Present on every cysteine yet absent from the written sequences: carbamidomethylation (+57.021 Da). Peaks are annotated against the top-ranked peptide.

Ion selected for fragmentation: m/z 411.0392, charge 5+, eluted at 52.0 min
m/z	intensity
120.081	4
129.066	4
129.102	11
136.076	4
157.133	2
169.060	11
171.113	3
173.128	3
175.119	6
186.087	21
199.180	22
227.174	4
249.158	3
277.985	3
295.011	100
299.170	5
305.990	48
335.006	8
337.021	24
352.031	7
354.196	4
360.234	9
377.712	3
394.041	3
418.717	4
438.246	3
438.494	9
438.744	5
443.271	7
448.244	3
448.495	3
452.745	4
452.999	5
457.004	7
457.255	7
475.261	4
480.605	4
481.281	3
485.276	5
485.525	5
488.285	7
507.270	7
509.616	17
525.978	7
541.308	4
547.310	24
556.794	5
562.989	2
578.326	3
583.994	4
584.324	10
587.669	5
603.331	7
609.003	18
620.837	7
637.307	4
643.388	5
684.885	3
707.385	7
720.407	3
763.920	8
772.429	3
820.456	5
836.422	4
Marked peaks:
  136.076 imm(Y)
  175.119 y1+
  199.180 a2+
  227.174 b2+
  299.170 int LGQ
  354.196 y6++
  360.234 y3+
  418.717 y7++
  443.271 y4-CH4SO+
  475.261 y8++
  480.605 y12+++
  507.270 y4+
  509.616 y13+++
  547.310 y14+++
  556.794 y9++
  603.331 y5-NH3+
  609.003 y16+++
  620.837 y10++
  643.388 y6-CH4SO+
  684.885 y11++
  707.385 y6+
  720.407 y12++
  763.920 y13++
  772.429 y7-CH4SO+
  820.456 y14++
  836.422 y7+
Candidate sequences:
- LLGQLSAKKYLESLM[+15.9949]GKR (99%)
PTMs: oxidation on M15
Chemical formula: C91H159N25O26S
Calculated mass: 2050.1609 Da
From protein: VIP peptides (VIP, P01282)
Location: 93-110
Organism: Homo sapiens
Observed mass: 2050.160 Da
Order not fixed by the main ion series: G3-Q4, S13-L14, G16-K17

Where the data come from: Organism: Homo sapiens. Protein digestion was performed with trypsin. The fragments were produced by HCD.